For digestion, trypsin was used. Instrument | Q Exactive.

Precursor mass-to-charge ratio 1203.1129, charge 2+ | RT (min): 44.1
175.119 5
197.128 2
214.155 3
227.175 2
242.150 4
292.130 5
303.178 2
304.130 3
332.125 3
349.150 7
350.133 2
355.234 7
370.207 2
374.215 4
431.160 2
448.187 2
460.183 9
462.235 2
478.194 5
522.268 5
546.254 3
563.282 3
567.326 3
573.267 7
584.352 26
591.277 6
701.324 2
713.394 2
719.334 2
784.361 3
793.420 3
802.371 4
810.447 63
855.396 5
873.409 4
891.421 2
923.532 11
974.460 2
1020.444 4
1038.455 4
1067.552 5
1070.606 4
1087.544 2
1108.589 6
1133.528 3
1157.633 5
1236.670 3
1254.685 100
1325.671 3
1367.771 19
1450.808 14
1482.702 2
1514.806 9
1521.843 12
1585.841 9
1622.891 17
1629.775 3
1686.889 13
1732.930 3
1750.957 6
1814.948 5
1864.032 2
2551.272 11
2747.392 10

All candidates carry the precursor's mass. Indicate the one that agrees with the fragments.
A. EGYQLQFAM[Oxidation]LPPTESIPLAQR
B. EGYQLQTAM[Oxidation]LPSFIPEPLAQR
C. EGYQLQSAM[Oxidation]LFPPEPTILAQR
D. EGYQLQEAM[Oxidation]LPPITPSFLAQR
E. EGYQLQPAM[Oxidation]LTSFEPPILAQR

EGYQLQTAM[Oxidation]LPSFIPEPLAQR, labeled B.

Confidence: 99%
Annotated peaks:
- y1, 175.119
- int. QL-CO, 214.155
- int. QL, 242.150
- int. YQ, 292.130
- y2, 303.178
- b3-H2O, 332.125
- int. GYQ, 349.150
- b3, 350.133
- int. QLQ, 370.207
- y3, 374.215
- int. QTAM[Oxidation], 448.187
- b4-H2O, 460.183
- int. GYQL, 462.235
- b4, 478.194
- a5, 563.282
- y5-NH3, 567.326
- b5-H2O, 573.267
- y5, 584.352
- b5, 591.277
- b6-H2O, 701.324
- y6, 713.394
- b6, 719.334
- y14²⁺, 793.420
- b7-H2O, 802.371
- y7, 810.447
- b8-H2O, 873.409
- b8, 891.421
- y8, 923.532
- b9-CH4SO, 974.460
- b9-H2O, 1020.444
- b9, 1038.455
- y9, 1070.606
- b10-CH4SO, 1087.544
- b10-H2O, 1133.528
- y10, 1157.633
- y11-H2O, 1236.670
- y11, 1254.685
- y12, 1367.771
- y13-CH4SO, 1450.808
- b13, 1482.702
- y13, 1514.806
- y14-CH4SO, 1521.843
- y14, 1585.841
- y15-CH4SO, 1622.891
- y15, 1686.889
- y16-CH4SO, 1750.957
- y16, 1814.948
- y17-CH4SO, 1864.032